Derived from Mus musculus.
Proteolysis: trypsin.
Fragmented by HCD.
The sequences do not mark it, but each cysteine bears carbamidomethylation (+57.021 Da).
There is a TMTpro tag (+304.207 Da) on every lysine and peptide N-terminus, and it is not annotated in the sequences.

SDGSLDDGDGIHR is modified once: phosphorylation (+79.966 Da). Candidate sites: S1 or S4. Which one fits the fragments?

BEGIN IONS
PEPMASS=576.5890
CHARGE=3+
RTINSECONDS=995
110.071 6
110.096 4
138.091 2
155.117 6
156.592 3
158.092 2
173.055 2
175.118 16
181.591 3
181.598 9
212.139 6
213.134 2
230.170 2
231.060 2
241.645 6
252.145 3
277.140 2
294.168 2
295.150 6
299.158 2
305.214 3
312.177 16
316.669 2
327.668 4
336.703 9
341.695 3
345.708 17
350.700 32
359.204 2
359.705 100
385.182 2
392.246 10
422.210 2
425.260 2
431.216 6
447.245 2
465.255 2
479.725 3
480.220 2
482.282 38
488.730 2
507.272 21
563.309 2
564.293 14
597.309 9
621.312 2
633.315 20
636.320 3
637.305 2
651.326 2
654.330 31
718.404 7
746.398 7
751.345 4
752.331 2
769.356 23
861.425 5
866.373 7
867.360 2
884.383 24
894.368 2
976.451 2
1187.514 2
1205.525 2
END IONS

Localization to S4 is in line with b1 at 392.246, b2 at 507.272 and b3 at 564.293; localization to S1 is not. The modification is placed on S4, which gives SDGS[+79.9663]LDDGDGIHR.

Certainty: almost certain, 99%
Peaks accounted for: imm(H) 110.071; y2++ 156.592; y1-NH3 158.092; DG internal 173.055; y1 175.118; y3++ 213.134; DD internal 231.060; y4++ 241.645; y2-H2O 294.168; y2-NH3 295.150; y5++ 299.158; cleaved tag 305.214; y2 312.177; y6++ 327.668; y7++ 385.182; b1 392.246; y3 425.260; y4-NH3 465.255; y4 482.282; b2 507.272; b3 564.293; y5 597.309; b4-H3PO4 633.315; y6-H2O 636.320; y6-NH3 637.305; y6 654.330; b5-H3PO4 746.398; y7-H2O 751.345; y7-NH3 752.331; y7 769.356; b6-H3PO4 861.425; y8-H2O 866.373; y8-NH3 867.360; y8 884.383; b7-H3PO4 976.451; b10-H3PO4 1205.525